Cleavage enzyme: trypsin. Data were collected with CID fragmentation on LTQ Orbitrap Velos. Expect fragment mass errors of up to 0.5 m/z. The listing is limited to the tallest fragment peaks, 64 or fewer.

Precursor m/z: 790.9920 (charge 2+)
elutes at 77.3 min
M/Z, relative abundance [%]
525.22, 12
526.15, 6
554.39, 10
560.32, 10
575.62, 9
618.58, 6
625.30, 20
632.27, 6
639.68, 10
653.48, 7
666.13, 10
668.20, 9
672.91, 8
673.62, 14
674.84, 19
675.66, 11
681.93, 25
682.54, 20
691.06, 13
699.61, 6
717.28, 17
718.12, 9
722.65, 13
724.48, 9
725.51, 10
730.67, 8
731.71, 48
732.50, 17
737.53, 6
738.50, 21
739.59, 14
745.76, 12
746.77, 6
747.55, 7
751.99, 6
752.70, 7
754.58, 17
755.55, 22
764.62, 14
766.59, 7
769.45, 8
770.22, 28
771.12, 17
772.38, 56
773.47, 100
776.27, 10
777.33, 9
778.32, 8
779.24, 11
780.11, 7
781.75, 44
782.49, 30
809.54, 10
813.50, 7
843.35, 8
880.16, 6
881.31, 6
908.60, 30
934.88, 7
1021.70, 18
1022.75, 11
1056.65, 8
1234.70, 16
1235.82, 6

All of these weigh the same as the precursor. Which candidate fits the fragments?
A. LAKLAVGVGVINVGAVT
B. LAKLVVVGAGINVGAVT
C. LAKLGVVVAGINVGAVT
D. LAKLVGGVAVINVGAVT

D, i.e. LAKLVGGVAVINVGAVT. Matched b and y ions by option: 11 for A, 11 for B, 9 for C and 14 for D.

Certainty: high
Annotation: b5+ at 525.22 | a6+ at 554.39 | y6+ at 560.32 | b16++ at 731.71 | b8+ at 738.50 | y8+ at 772.38 | prec-H2O++ at 781.75 | b9+ at 809.54 | y9+ at 843.35 | b10+ at 908.60 | b11+ at 1021.70 | b11+ 13C at 1022.75 | y12+ at 1056.65 | b13+ at 1234.70 | b13+ 13C at 1235.82